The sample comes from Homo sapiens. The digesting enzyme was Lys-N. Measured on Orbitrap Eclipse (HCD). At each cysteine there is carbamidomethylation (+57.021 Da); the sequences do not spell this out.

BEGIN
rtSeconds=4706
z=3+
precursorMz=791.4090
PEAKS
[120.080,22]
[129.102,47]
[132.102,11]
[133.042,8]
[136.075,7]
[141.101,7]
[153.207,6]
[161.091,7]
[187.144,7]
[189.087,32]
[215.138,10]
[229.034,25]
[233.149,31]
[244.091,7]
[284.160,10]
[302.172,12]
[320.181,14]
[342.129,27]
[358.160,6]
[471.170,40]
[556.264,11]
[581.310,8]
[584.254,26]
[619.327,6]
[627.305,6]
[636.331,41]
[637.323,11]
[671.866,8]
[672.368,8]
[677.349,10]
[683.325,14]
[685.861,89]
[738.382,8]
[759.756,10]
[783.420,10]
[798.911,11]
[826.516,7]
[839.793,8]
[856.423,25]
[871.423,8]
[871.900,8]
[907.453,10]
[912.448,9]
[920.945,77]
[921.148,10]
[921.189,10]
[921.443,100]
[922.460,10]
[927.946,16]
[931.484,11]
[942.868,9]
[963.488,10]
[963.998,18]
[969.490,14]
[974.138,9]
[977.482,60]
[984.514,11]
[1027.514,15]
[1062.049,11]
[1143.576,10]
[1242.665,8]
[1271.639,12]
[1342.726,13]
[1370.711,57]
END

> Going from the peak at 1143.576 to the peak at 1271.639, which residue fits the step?
Gap of 128.063 observed, consistent with residue mass 128.059 for glutamine (Q).

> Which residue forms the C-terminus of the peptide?
Leucine or isoleucine (L/I).

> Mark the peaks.
y1 132.102, imm C(cam) 133.042, internal-ST-CO 161.091, internal-ST 189.087, y2-H2O 215.138, y2 233.149, y3-H2O 302.172, y3 320.181, internal-PED 342.129, internal-DEL 358.160, internal-PEDE 471.170, internal-PEDEL 584.254, b11++ 636.331, b12-NH3++ 677.349, internal-PEDELV 683.325, b12++ 685.861, b14++ 798.911, b15++ 856.423, b16++ 920.945, b16++ 13C 921.443, b17++ 977.482, b10 1143.576, b11 1271.639, y12 1342.726, b12 1370.711

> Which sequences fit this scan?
{"KALQGRECSLQVPEDELVSTL": 0.99}

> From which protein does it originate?
Ubiquitin-like protein 4A (UBL4A, P11441), residues 6 to 26.

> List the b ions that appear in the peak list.
b10, b11, b12, b14, b15, b16 and b17.